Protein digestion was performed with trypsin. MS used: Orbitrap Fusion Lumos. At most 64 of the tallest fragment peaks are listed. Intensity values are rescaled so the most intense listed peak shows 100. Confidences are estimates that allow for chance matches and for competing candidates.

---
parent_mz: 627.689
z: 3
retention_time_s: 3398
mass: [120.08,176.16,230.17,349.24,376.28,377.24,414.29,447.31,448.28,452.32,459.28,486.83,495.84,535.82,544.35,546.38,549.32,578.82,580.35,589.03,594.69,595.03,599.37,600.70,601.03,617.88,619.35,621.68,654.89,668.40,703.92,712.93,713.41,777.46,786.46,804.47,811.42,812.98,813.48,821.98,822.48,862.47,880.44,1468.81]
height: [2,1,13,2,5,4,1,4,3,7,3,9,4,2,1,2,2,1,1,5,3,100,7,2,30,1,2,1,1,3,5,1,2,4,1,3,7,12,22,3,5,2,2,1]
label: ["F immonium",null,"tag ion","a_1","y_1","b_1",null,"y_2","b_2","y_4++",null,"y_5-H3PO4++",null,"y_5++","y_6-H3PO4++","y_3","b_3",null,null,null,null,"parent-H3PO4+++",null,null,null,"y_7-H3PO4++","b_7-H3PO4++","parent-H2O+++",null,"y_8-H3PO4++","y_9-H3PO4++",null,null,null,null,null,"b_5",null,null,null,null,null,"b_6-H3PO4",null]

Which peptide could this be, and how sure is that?
[TMT6plex]-FATFDS[Phospho]K[TMT6plex]VAK[TMT6plex]
Estimated confidence: confident

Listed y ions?
y1, y2, y3, y4 and y5.

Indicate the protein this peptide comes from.
Calsequestrin-1 (Casq1, O09165), residues 211 to 220.